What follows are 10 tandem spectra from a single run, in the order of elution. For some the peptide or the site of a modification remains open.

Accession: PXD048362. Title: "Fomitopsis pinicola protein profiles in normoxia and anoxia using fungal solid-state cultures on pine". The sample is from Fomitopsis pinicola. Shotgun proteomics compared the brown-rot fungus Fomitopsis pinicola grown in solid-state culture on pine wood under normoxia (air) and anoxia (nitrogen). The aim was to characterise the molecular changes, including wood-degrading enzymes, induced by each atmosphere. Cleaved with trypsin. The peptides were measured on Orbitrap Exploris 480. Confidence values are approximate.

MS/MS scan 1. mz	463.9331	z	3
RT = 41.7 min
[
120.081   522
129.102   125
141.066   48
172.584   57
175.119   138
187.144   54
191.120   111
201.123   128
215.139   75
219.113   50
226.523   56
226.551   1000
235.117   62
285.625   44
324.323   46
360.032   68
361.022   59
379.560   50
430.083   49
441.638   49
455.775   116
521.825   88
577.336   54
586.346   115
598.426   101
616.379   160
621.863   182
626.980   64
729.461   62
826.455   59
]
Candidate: FAELIEKIDRR (90%)
Residues whose order the peaks leave open: L4-R10
Fragment matches:
[
120.081   522 (imm F)
129.102   125 (unassigned)
141.066   48 (unassigned)
172.584   57 (unassigned)
175.119   138 (y1)
187.144   54 (unassigned)
191.120   111 (a2)
201.123   128 (unassigned)
215.139   75 (unassigned)
219.113   50 (b2)
226.523   56 (unassigned)
226.551   1000 (unassigned)
235.117   62 (unassigned)
285.625   44 (unassigned)
324.323   46 (unassigned)
360.032   68 (unassigned)
361.022   59 (unassigned)
379.560   50 (unassigned)
430.083   49 (unassigned)
441.638   49 (unassigned)
455.775   116 (unassigned)
521.825   88 (y8^2)
577.336   54 (y9-H2O^2)
586.346   115 (y9^2)
598.426   101 (unassigned)
616.379   160 (unassigned)
621.863   182 (y10^2)
626.980   64 (unassigned)
729.461   62 (unassigned)
826.455   59 (unassigned)
]

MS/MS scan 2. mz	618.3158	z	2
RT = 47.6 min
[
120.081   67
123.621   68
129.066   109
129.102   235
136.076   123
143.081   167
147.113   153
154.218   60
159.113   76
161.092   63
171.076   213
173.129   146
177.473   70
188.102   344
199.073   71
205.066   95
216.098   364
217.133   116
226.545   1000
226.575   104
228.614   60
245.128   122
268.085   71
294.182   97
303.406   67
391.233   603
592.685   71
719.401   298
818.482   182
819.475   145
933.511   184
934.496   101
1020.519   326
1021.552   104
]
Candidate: NTSDVSQLPFK (99%)
Residues whose order the peaks leave open: N1-T2, S6-L8
Fragment matches:
[
120.081   67 (imm F)
123.621   68 (unassigned)
129.066   109 (unassigned)
129.102   235 (y1-H2O)
136.076   123 (unassigned)
143.081   167 (unassigned)
147.113   153 (y1)
154.218   60 (unassigned)
159.113   76 (unassigned)
161.092   63 (unassigned)
171.076   213 (unassigned)
173.129   146 (unassigned)
177.473   70 (unassigned)
188.102   344 (a2)
199.073   71 (b2-NH3)
205.066   95 (unassigned)
216.098   364 (b2)
217.133   116 (internal PF-CO)
226.545   1000 (unassigned)
226.575   104 (unassigned)
228.614   60 (unassigned)
245.128   122 (internal PF)
268.085   71 (unassigned)
294.182   97 (y2)
303.406   67 (unassigned)
391.233   603 (y3)
592.685   71 (unassigned)
719.401   298 (y6)
818.482   182 (y7)
819.475   145 (unassigned)
933.511   184 (y8)
934.496   101 (unassigned)
1020.519   326 (y9)
1021.552   104 (unassigned)
]

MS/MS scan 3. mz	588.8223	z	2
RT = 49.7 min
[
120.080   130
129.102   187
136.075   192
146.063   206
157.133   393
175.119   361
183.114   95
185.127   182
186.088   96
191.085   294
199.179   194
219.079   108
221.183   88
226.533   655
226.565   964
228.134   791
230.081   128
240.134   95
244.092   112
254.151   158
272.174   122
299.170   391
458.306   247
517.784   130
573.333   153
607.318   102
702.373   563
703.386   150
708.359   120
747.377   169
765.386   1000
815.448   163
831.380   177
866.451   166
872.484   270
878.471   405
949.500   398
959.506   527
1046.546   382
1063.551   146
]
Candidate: LNALGTTSFPR (99%)
Residues whose order the peaks leave open: T7-F9
Fragment matches:
[
120.080   130 (imm F)
129.102   187 (unassigned)
136.075   192 (unassigned)
146.063   206 (unassigned)
157.133   393 (internal AL-CO)
175.119   361 (y1)
183.114   95 (unassigned)
185.127   182 (internal AL)
186.088   96 (internal NA)
191.085   294 (unassigned)
199.179   194 (unassigned)
219.079   108 (unassigned)
221.183   88 (unassigned)
226.533   655 (unassigned)
226.565   964 (unassigned)
228.134   791 (b2)
230.081   128 (unassigned)
240.134   95 (unassigned)
244.092   112 (unassigned)
254.151   158 (unassigned)
272.174   122 (y2)
299.170   391 (b3)
458.306   247 (unassigned)
517.784   130 (unassigned)
573.333   153 (unassigned)
607.318   102 (y5)
702.373   563 (unassigned)
703.386   150 (unassigned)
708.359   120 (y6)
747.377   169 (y7-H2O)
765.386   1000 (y7)
815.448   163 (unassigned)
831.380   177 (unassigned)
866.451   166 (unassigned)
872.484   270 (unassigned)
878.471   405 (y8)
949.500   398 (y9)
959.506   527 (unassigned)
1046.546   382 (unassigned)
1063.551   146 (y10)
]
Apparently also in the isolation window: MSSGIEDAVLR/2 at m/z 589.30, with 219.079 [b2]; 458.306 [y4]; 573.333 [y5]; 702.373 [y6]; 872.484 [y8]; 1046.546 [y10]

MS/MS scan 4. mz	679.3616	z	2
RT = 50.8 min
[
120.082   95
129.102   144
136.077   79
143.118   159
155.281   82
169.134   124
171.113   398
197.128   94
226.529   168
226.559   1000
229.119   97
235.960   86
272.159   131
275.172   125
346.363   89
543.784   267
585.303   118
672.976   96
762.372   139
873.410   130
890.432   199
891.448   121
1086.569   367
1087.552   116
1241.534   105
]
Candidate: VATPVQNMLEQK (90%)
Residues whose order the peaks leave open: V1-A2, P4-V5, N7-E10, Q11-K12
Fragment matches:
[
120.082   95 (unassigned)
129.102   144 (y1-H2O)
136.077   79 (unassigned)
143.118   159 (a2)
155.281   82 (unassigned)
169.134   124 (internal PV-CO)
171.113   398 (b2)
197.128   94 (internal PV)
226.529   168 (unassigned)
226.559   1000 (unassigned)
229.119   97 (unassigned)
235.960   86 (unassigned)
272.159   131 (b3)
275.172   125 (y2)
346.363   89 (unassigned)
543.784   267 (y9^2)
585.303   118 (y10-H2O^2)
672.976   96 (unassigned)
762.372   139 (y6)
873.410   130 (y7-NH3)
890.432   199 (y7)
891.448   121 (unassigned)
1086.569   367 (y9)
1087.552   116 (unassigned)
1241.534   105 (unassigned)
]

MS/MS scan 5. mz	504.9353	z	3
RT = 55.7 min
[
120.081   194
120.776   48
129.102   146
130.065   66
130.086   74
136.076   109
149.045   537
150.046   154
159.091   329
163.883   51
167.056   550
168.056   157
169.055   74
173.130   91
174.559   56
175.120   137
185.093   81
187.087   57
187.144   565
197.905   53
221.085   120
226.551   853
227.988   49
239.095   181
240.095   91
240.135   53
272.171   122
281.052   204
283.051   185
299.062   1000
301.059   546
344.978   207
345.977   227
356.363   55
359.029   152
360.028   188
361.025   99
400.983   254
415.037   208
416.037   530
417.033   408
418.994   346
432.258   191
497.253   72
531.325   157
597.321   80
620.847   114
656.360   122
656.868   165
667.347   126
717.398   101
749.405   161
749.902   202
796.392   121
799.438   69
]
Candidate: RNPEVAEWVGSLR (90%)
Residues whose order the peaks leave open: R1-E4, V5-A6, G10-L12
Fragment matches:
[
120.081   194 (unassigned)
120.776   48 (unassigned)
129.102   146 (unassigned)
130.065   66 (unassigned)
130.086   74 (unassigned)
136.076   109 (unassigned)
149.045   537 (unassigned)
150.046   154 (unassigned)
159.091   329 (imm W)
163.883   51 (unassigned)
167.056   550 (unassigned)
168.056   157 (unassigned)
169.055   74 (unassigned)
173.130   91 (unassigned)
174.559   56 (unassigned)
175.120   137 (y1)
185.093   81 (unassigned)
187.087   57 (unassigned)
187.144   565 (unassigned)
197.905   53 (unassigned)
221.085   120 (unassigned)
226.551   853 (unassigned)
227.988   49 (unassigned)
239.095   181 (unassigned)
240.095   91 (unassigned)
240.135   53 (unassigned)
272.171   122 (unassigned)
281.052   204 (unassigned)
283.051   185 (unassigned)
299.062   1000 (unassigned)
301.059   546 (unassigned)
344.978   207 (unassigned)
345.977   227 (unassigned)
356.363   55 (unassigned)
359.029   152 (unassigned)
360.028   188 (unassigned)
361.025   99 (unassigned)
400.983   254 (unassigned)
415.037   208 (unassigned)
416.037   530 (unassigned)
417.033   408 (unassigned)
418.994   346 (unassigned)
432.258   191 (y4)
497.253   72 (b4)
531.325   157 (y5)
597.321   80 (unassigned)
620.847   114 (unassigned)
656.360   122 (unassigned)
656.868   165 (unassigned)
667.347   126 (b6)
717.398   101 (y6)
749.405   161 (unassigned)
749.902   202 (unassigned)
796.392   121 (b7)
799.438   69 (unassigned)
]

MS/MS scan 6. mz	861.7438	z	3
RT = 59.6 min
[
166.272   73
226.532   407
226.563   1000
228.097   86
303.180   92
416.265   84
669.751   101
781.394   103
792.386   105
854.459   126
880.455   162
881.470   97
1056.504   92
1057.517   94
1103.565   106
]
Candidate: LHAVGDSTVIGASGDM(+15.99)SDFQYIQR (90%)
Residues whose order the peaks leave open: L1-T8, I10-D18, F19-Y21, Q23-R24
Fragment matches:
[
166.272   73 (unassigned)
226.532   407 (unassigned)
226.563   1000 (unassigned)
228.097   86 (unassigned)
303.180   92 (y2)
416.265   84 (y3)
669.751   101 (unassigned)
781.394   103 (b8)
792.386   105 (unassigned)
854.459   126 (y6)
880.455   162 (b9)
881.470   97 (unassigned)
1056.504   92 (unassigned)
1057.517   94 (unassigned)
1103.565   106 (unassigned)
]

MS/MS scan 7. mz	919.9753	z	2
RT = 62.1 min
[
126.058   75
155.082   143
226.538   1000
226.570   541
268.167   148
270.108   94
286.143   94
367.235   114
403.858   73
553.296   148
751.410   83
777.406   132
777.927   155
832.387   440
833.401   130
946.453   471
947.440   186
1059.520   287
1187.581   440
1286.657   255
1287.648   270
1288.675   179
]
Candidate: AVDPGLVQINPC(+57.02)TEAVR (90%)
Residues whose order the peaks leave open: A1-D3, P4-L6, P11-R17
Fragment matches:
[
126.058   75 (unassigned)
155.082   143 (internal PG)
226.538   1000 (unassigned)
226.570   541 (unassigned)
268.167   148 (internal PGL)
270.108   94 (internal DPG)
286.143   94 (b3)
367.235   114 (internal PGLV)
403.858   73 (unassigned)
553.296   148 (b6)
751.410   83 (unassigned)
777.406   132 (y14^2)
777.927   155 (unassigned)
832.387   440 (y7)
833.401   130 (unassigned)
946.453   471 (y8)
947.440   186 (unassigned)
1059.520   287 (y9)
1187.581   440 (y10)
1286.657   255 (y11)
1287.648   270 (unassigned)
1288.675   179 (unassigned)
]

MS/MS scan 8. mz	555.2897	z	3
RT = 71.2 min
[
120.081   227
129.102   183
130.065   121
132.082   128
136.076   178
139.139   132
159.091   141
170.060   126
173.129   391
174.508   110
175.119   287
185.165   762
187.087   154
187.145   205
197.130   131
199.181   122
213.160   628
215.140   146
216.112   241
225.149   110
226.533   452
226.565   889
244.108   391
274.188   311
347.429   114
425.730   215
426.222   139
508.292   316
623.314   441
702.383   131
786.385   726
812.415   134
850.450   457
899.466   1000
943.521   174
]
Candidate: GWESLAGLPHINDVR (90%)
Residues whose order the peaks leave open: G1-W2, E3-L8, P9-D13
Fragment matches:
[
120.081   227 (unassigned)
129.102   183 (unassigned)
130.065   121 (unassigned)
132.082   128 (unassigned)
136.076   178 (unassigned)
139.139   132 (unassigned)
159.091   141 (imm W)
170.060   126 (unassigned)
173.129   391 (unassigned)
174.508   110 (unassigned)
175.119   287 (y1)
185.165   762 (unassigned)
187.087   154 (unassigned)
187.145   205 (unassigned)
197.130   131 (unassigned)
199.181   122 (unassigned)
213.160   628 (unassigned)
215.140   146 (unassigned)
216.112   241 (a2)
225.149   110 (unassigned)
226.533   452 (unassigned)
226.565   889 (unassigned)
244.108   391 (b2)
274.188   311 (y2)
347.429   114 (unassigned)
425.730   215 (y7^2)
426.222   139 (unassigned)
508.292   316 (unassigned)
623.314   441 (unassigned)
702.383   131 (unassigned)
786.385   726 (unassigned)
812.415   134 (unassigned)
850.450   457 (y7)
899.466   1000 (unassigned)
943.521   174 (unassigned)
]

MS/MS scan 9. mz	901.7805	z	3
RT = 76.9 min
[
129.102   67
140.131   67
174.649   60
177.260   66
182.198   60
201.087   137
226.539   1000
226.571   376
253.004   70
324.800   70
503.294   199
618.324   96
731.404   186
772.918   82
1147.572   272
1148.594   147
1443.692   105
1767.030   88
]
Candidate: EALNTSARDPTTGEIDMGLLDTGIGR (45%) or EAINTSARDPTTGEIDMGLLDTGIGR (15%) or something unlisted (40%)
Leucine and isoleucine cannot be told apart here.
Fragment matches (first sequence):
[
129.102   67 (unassigned)
140.131   67 (unassigned)
174.649   60 (unassigned)
177.260   66 (unassigned)
182.198   60 (unassigned)
201.087   137 (b2)
226.539   1000 (unassigned)
226.571   376 (unassigned)
253.004   70 (unassigned)
324.800   70 (unassigned)
503.294   199 (y5)
618.324   96 (y6)
731.404   186 (y7)
772.918   82 (unassigned)
1147.572   272 (y11)
1148.594   147 (unassigned)
1443.692   105 (b14)
1767.030   88 (unassigned)
]

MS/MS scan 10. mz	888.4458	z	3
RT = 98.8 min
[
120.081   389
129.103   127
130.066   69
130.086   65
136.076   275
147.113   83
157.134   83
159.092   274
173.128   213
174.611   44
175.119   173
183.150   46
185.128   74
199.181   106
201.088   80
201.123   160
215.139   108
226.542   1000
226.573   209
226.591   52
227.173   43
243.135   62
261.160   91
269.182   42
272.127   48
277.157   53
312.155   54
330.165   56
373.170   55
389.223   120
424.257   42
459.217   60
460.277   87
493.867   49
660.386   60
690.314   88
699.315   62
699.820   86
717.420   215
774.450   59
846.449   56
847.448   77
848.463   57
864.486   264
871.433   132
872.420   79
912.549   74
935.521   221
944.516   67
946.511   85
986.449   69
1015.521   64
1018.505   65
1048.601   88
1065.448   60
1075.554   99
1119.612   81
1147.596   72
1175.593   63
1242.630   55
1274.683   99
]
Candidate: TVEEGQNIDWATAEALAFGSLALEK (99%)
Residues whose order the peaks leave open: T1-V2, G5-I8, W10-A15, S20-L21, A22-E24
Fragment matches:
[
120.081   389 (imm F)
129.103   127 (y1-H2O)
130.066   69 (y2-NH3^2)
130.086   65 (y1-NH3)
136.076   275 (unassigned)
147.113   83 (y1)
157.134   83 (unassigned)
159.092   274 (imm W)
173.128   213 (a2)
174.611   44 (unassigned)
175.119   173 (unassigned)
183.150   46 (unassigned)
185.128   74 (unassigned)
199.181   106 (unassigned)
201.088   80 (unassigned)
201.123   160 (b2)
215.139   108 (unassigned)
226.542   1000 (unassigned)
226.573   209 (unassigned)
226.591   52 (unassigned)
227.173   43 (unassigned)
243.135   62 (unassigned)
261.160   91 (unassigned)
269.182   42 (unassigned)
272.127   48 (internal AEA)
277.157   53 (unassigned)
312.155   54 (b3-H2O)
330.165   56 (b3)
373.170   55 (internal ATAE)
389.223   120 (unassigned)
424.257   42 (unassigned)
459.217   60 (b4)
460.277   87 (y4)
493.867   49 (unassigned)
660.386   60 (y6)
690.314   88 (unassigned)
699.315   62 (unassigned)
699.820   86 (unassigned)
717.420   215 (y7)
774.450   59 (unassigned)
846.449   56 (unassigned)
847.448   77 (y8-NH3)
848.463   57 (unassigned)
864.486   264 (y8)
871.433   132 (b8)
872.420   79 (unassigned)
912.549   74 (unassigned)
935.521   221 (y9)
944.516   67 (unassigned)
946.511   85 (unassigned)
986.449   69 (b9)
1015.521   64 (unassigned)
1018.505   65 (unassigned)
1048.601   88 (y10)
1065.448   60 (unassigned)
1075.554   99 (unassigned)
1119.612   81 (unassigned)
1147.596   72 (unassigned)
1175.593   63 (unassigned)
1242.630   55 (unassigned)
1274.683   99 (unassigned)
]